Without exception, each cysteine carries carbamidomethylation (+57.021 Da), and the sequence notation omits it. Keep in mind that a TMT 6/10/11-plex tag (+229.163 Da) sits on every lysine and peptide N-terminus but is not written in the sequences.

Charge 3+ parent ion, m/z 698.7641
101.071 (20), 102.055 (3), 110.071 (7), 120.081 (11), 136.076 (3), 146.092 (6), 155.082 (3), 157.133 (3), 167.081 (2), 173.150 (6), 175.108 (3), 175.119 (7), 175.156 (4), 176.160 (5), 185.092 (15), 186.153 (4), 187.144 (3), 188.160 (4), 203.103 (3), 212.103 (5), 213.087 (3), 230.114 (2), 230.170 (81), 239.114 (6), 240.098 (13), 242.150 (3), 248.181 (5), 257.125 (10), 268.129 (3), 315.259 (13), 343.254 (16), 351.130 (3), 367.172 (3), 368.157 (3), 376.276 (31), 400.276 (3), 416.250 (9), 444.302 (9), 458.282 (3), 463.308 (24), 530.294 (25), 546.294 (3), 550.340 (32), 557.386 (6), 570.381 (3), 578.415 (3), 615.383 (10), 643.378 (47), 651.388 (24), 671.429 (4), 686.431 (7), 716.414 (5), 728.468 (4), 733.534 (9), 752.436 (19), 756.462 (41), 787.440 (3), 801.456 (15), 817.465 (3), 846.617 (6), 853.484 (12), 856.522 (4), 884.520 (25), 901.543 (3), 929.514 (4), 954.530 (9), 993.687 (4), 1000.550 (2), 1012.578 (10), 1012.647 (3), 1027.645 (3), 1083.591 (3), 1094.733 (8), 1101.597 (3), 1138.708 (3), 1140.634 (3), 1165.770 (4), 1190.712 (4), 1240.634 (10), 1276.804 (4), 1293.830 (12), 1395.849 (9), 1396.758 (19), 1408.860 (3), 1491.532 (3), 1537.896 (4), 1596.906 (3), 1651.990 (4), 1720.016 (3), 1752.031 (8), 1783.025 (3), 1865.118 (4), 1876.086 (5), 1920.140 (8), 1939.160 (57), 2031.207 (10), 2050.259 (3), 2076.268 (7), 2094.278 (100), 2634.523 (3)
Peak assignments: y1+ +K (376.28), y2+ +K (733.53), y3+ +I (846.62), y4+ +F (993.69), y5+ +T (1094.73), y6+ +A (1165.77), y7+ +Q (1293.83), y8+ +D (1408.86), y9+ +E (1537.90), y11+ +TL (1752.03), b1+ +L (343.25), b2+ +T (444.30), b3+ +L (557.39), b4+ +E (686.43), b5+ +D (801.46), b6+ +Q (929.51), b7+ +A (1000.55), b8+ +T (1101.60), y7-NH3+ (1276.80), b8-H2O+ (1083.59), a1+ (315.26), precursor+ (2094.28), immonium Q (101.07), immonium E (102.06), immonium F (120.08), intact tag (230.17)
ID: LTLEDQATFIKK 0.99
PTMs: only the fixed ones
Chemical formula: C88[13C]12H167N18[15N]3O26
Precursor mass error: -0.0 ppm
Intensity explained: 38%
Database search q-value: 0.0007
From protein: Dystroglycan 1 (DAG1, Q14118)
Observed mass: 2093.270 Da
Order not shown by the fragments: none

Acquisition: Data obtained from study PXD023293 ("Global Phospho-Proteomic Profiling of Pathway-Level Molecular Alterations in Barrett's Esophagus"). The biological material was derived from Homo sapiens. Sample conditions: material: esophageal biopsy; multiplexed: Barrett's esophagus, paired adjacent normal and non-Barrett's control biopsies. Digestion was done with trypsin. Spectrometer: Q Exactive HF-X. Fragment m/z values are singly charged equivalents where a charge could be assigned, and as recorded otherwise.